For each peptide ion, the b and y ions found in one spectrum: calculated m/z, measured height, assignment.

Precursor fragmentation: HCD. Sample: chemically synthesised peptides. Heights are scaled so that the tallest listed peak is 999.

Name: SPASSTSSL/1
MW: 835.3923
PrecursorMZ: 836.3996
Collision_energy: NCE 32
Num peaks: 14
132.102 20 y1
185.092 460 b2
219.134 130 y2
256.129 999 b3
306.166 140 y3
343.161 919 b4
407.214 70 y4
430.193 260 b5
494.246 50 y5
531.241 180 b6
581.278 80 y6
618.273 120 b7
705.305 70 b8
749.368 150 y8

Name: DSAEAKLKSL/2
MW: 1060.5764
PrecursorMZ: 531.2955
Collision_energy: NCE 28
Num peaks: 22
132.102 190 y1
203.066 490 b2
219.134 999 y2
274.103 200 b3
330.226 50 y6(2+)
347.229 280 y3
394.747 150 y7(2+)
403.146 340 b4
422.232 100 b8(2+)
430.266 929 y8(2+)
460.313 220 y4
465.748 699 b9(2+)
473.782 759 y9(2+)
474.183 260 b5
588.408 370 y5
602.278 100 b6
659.445 839 y6
715.362 490 b7
788.488 609 y7
843.457 460 b8
859.525 400 y8
930.489 60 b9

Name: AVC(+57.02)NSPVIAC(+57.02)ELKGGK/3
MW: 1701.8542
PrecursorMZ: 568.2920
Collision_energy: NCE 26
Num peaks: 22
147.113 20 y1
171.113 170 b2
261.156 40 y3
331.143 60 b3
389.251 20 y4
431.726 30 y8(2+)
488.268 30 y9(2+)
502.335 20 y5
532.218 20 b5
537.802 10 y10(2+)
586.329 240 y11(2+)
629.845 190 y12(2+)
631.377 40 y6
686.866 230 y13(2+)
728.340 20 b7
766.882 999 y14(2+)
791.408 70 y7
816.416 10 y15(2+)
862.445 110 y8
975.529 60 y9
1171.650 80 y11
1258.682 20 y12

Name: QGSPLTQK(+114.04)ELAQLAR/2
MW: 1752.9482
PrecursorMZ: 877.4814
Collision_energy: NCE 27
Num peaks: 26
175.119 140 y1
186.087 90 b2
246.156 180 y2
273.119 100 b3
359.240 180 y3
483.256 50 b5
487.299 240 y4
558.336 340 y5
584.304 50 b6
585.833 40 y9(2+)
636.357 190 y10(2+)
671.420 240 y6
712.362 40 b7
741.425 999 y12(2+)
754.907 20 b13(2+)
784.941 170 y13(2+)
800.462 430 y7
813.452 50 y14(2+)
954.500 30 b8
1042.600 410 y8
1083.543 20 b9
1170.659 360 y9
1267.664 20 b11
1271.707 519 y10
1384.791 40 y11
1481.844 200 y12

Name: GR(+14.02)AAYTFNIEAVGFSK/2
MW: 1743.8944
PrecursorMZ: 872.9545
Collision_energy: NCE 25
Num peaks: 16
147.113 80 y1
234.145 410 y2
381.213 100 y3
438.235 999 y4
537.303 290 y5
569.288 90 b10(2+)
604.807 450 b11(2+)
608.340 320 y6
682.852 300 b13(2+)
1008.526 130 b9
1137.569 599 b10
1208.606 460 b11
1307.674 789 b12
1364.696 120 b13
1511.764 280 b14
1598.796 100 b15

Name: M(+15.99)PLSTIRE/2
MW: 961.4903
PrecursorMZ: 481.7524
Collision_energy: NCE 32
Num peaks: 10
148.060 20 y1
245.095 130 b2
304.162 60 y2
358.180 110 b3
408.226 180 b7(2+)
417.246 150 y3
518.293 250 y4
605.325 999 y5
718.409 490 y6
815.462 460 y7

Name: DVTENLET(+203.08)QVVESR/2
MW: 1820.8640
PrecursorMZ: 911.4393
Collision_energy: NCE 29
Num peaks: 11
175.119 170 y1
215.103 829 b2
262.151 989 y2
391.194 779 y3
490.262 999 y4
589.330 380 y5
672.320 749 b6
717.389 260 y6
1021.516 320 y7
1150.559 769 y8
1377.686 320 y10

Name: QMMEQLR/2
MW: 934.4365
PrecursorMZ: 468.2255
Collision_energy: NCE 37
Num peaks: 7
175.119 420 y1
260.106 20 b2
288.203 170 y2
416.262 380 y3
545.304 619 y4
676.345 999 y5
807.385 160 y6

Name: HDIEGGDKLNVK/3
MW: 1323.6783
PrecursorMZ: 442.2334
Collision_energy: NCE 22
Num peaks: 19
147.113 559 y1
246.181 60 y2
253.093 280 b2
301.205 190 y5(2+)
360.224 70 y3
366.177 140 b3
387.229 40 y7(2+)
415.740 999 y8(2+)
473.308 260 y4
480.261 50 y9(2+)
483.238 70 b9(2+)
495.220 539 b4
536.803 250 y10(2+)
540.259 410 b10(2+)
589.794 659 b11(2+)
594.317 689 y11(2+)
609.263 70 b6
724.290 330 b7
852.385 40 b8

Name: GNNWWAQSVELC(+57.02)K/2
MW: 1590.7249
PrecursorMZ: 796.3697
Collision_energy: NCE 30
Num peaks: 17
147.113 80 y1
172.072 190 b2
286.115 310 b3
307.143 330 y2
420.228 250 y3
472.194 180 b4
549.270 250 y4
648.339 120 y5
658.273 70 b5
729.310 30 b6
735.371 340 y6
857.369 30 b7
863.429 300 y7
934.466 999 y8
1120.546 879 y9
1306.625 160 y10
1420.668 10 y11

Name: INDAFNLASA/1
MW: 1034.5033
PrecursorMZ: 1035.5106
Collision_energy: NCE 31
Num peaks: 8
228.134 909 b2
248.124 79 y3
343.161 887 b3
414.198 763 b4
561.267 662 b5
675.310 999 b6
788.394 573 b7
859.431 112 b8

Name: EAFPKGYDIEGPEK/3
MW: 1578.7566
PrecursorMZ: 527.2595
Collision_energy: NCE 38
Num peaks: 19
147.113 500 y1
187.108 50 y3(2+)
201.087 140 b2
276.155 90 y2
373.208 380 y3
430.230 999 y4
504.238 20 y9(2+)
559.272 569 y5
568.285 130 y10(2+)
616.812 180 y11(2+)
672.356 160 y6
690.346 40 y12(2+)
725.864 20 y13(2+)
787.383 80 y7
793.388 30 b7
908.415 60 b8
950.447 40 y8
1007.468 280 y9
1135.563 70 y10

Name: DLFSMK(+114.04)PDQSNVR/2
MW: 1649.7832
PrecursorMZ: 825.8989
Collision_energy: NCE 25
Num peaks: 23
175.119 20 y1
229.118 80 b2
274.187 10 y2
376.187 60 b3
388.230 10 y3
463.219 70 b4
475.262 30 y4
529.273 70 y8(2+)
594.259 30 b5
594.793 60 y9(2+)
603.321 60 y5
638.309 160 y10(2+)
711.843 160 y11(2+)
718.348 20 y6
768.385 30 y12(2+)
815.401 999 y7
836.397 220 b6
1048.477 10 b8
1057.538 230 y8
1176.535 10 b9
1188.579 70 y9
1275.611 130 y10
1422.679 10 y11